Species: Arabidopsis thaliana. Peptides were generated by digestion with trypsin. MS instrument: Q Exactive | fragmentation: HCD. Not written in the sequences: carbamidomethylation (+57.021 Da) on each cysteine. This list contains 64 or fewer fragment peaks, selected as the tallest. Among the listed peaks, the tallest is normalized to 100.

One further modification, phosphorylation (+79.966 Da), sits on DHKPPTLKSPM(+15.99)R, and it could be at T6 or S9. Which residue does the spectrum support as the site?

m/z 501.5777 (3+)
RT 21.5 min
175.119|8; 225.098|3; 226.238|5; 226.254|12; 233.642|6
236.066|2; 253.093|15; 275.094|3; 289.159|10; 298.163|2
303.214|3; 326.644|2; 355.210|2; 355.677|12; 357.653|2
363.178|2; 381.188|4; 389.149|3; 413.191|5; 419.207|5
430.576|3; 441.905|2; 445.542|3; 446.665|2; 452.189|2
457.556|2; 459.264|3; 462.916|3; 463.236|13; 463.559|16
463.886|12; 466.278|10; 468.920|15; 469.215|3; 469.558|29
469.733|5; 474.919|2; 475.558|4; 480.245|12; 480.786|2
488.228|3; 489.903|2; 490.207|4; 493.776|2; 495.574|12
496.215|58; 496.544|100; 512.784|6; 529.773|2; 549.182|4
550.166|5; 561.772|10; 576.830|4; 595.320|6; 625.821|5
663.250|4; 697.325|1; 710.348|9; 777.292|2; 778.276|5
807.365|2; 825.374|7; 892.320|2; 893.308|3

The assignment to S9 agrees with y5^2 at 357.653 and b8^2 at 459.264, while the assignment to T6 does not. The position is S9, as in DHKPPTLKS(+79.97)PM(+15.99)R.

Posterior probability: 99%
Peak assignments:
175.119: y1
419.207: y3
357.653: y5^2
561.772: y9^2
625.821: y10^2
463.236: y11^3
253.093: b2
381.188: b3
459.264: b8^2
355.210: y3-64
488.228: y4-98
512.784: y9-98^2
529.773: y9-64^2
576.830: y10-98^2
363.178: b3-18
493.776: b9-98^2
225.098: a2
468.920: precursor-98^3
480.245: precursor-64^3
495.574: precursor-18^3